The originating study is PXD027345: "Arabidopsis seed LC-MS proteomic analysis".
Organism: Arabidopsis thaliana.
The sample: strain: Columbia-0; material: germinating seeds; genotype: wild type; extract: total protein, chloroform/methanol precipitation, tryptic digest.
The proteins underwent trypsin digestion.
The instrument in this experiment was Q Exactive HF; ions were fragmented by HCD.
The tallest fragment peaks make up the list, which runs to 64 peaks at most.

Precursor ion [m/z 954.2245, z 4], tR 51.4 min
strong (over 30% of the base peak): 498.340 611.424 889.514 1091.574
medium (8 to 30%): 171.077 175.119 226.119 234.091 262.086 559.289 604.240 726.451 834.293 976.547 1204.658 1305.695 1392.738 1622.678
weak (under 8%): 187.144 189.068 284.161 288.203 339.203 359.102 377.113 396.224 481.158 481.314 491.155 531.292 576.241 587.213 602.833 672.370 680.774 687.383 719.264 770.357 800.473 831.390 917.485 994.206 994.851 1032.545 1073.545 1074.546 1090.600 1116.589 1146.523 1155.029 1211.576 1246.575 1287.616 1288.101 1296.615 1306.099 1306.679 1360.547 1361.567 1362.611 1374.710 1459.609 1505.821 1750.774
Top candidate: C(cam)TDNLDDPSRADVYKPQLGYISTLN(deam)SYDLPILR (99%)
PTMs: carbamidomethylation on C1 and deamidation on N25
Chemical formula: C167H261N43O57S
Error: +3.2 ppm
Bond coverage: 22 of 32
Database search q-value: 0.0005
Residues whose order the peaks leave open: C1-T2, P8-D12, P16-Y20, P30-I31
Fragment annotation: 175.12 (y1), 226.12 (internal-PQ), 234.09 (a2), 262.09 (b2), 288.20 (y2), 339.20 (internal-PQL), 359.10 (b3-18), 377.11 (b3), 396.22 (internal-PQLG), 481.16 (internal-N(deam)SYD), 481.31 (y4-17), 491.16 (b4), 498.34 (y4), 559.29 (internal-PQLGY), 576.24 (a5), 587.21 (b5-17), 602.83 (y10^2), 604.24 (b5), 611.42 (y5), 672.37 (internal-PQLGYI), 680.77 (b12^2), 719.26 (b6), 726.45 (y6), 770.36 (b20^3), 834.29 (b7), 889.51 (y7), 976.55 (y8), 994.21 (y26^3), 1074.55 (y9-17), 1091.57 (y9), 1146.52 (b20-17^2), 1155.03 (b20^2), 1204.66 (y10), 1211.58 (b21^2), 1246.58 (b22-17^2), 1296.62 (b23-18^2), 1305.70 (y11), 1360.55 (b12), 1392.74 (y12), 1459.61 (b13), 1505.82 (y13), 1622.68 (b14), 1750.77 (b15)